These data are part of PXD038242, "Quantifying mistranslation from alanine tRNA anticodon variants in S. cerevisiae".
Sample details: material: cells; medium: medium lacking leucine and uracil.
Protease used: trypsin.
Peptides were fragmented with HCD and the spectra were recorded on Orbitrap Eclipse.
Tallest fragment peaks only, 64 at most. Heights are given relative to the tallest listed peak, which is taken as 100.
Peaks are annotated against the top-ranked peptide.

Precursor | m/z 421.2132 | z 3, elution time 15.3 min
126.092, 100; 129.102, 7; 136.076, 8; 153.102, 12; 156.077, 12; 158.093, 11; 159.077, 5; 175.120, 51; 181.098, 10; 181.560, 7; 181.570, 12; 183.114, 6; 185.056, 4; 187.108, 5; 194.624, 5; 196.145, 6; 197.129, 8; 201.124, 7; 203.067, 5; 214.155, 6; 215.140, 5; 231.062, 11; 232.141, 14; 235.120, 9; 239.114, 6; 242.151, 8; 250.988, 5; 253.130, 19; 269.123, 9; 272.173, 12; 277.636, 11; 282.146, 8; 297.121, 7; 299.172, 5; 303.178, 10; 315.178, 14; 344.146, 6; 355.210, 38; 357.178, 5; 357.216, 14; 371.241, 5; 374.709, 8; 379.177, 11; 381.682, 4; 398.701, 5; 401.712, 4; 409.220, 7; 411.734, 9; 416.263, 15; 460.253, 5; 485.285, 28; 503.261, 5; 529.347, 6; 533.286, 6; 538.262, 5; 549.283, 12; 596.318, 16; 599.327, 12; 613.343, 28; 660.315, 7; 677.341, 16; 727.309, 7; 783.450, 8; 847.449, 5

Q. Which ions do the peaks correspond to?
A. 126.092 -> imm(K(ac)-17), 158.093 -> y1-17, 175.120 -> y1, 201.124 -> a2, 232.141 -> y2, 315.178 -> y3-64, 344.146 -> b3, 357.178 -> b6^2, 379.177 -> y3, 485.285 -> y4-64, 549.283 -> y4, 613.343 -> y5-64, 660.315 -> y5-17, 677.341 -> y5, 783.450 -> y6-64, 847.449 -> y6

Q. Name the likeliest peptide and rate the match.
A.
1) IDDAK[Acetyl]QK[Acetyl]M[Oxidation]GR | 0.90

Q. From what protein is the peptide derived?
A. V-type proton ATPase subunit D (VMA8, P32610), residues 50 to 59.

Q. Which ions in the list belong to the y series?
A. y1, y2, y3, y4, y5 and y6.

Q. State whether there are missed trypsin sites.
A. Count: 0.